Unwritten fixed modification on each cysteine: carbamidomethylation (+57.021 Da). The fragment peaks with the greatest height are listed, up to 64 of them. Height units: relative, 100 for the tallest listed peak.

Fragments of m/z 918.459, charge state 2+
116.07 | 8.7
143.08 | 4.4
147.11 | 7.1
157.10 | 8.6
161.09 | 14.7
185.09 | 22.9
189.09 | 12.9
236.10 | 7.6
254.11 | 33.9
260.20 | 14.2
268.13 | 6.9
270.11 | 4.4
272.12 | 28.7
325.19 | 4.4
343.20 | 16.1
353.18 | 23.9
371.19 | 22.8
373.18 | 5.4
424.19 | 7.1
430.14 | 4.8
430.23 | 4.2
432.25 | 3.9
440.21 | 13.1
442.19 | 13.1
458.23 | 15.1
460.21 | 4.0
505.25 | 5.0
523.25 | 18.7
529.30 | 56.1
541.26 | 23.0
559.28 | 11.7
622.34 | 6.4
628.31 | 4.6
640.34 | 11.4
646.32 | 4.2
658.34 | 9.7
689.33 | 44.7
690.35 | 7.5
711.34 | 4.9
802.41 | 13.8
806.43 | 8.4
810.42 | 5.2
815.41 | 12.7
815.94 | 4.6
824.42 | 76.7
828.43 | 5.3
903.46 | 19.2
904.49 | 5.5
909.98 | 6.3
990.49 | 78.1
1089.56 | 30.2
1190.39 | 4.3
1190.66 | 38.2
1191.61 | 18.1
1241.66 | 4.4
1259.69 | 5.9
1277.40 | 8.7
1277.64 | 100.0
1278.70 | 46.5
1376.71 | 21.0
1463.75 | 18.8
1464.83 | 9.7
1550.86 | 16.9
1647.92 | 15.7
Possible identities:
#1 STPSSVSTVSTICPGDLK | confident
Source protein: PDZ and LIM domain protein 3 (PDLIM3, Q53GG5); Residues: 148-165; Protein's organism: Homo sapiens; Order not fixed by the main ion series: S1-T2, P3-S4, S7-T8, G15-D16
Ions assigned: y1 (147.11); PS-CO internal (157.10); a2 (161.09); PS internal (185.09); b2 (189.09); PSS-H2O internal (254.11); y2 (260.20); b3-H2O (268.13); PGD internal (270.11); PSS internal (272.12); PSSV internal (371.19); b4 (373.18); y4 (432.25); b5-H2O (442.19); PSSVS internal (458.23); b5 (460.21); y5 (529.30); b6-H2O (541.26); b6 (559.28); y6 (689.33); y7 (802.41); y16-H2O 2+ (815.41); y16 2+ (824.42); y8 (903.46); y9 (990.49); y10 (1089.56); y12 (1277.64); y13 (1376.71); y14 (1463.75)

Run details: Source species: Homo sapiens. Protease used: trypsin. The technique used to fragment the peptides was HCD.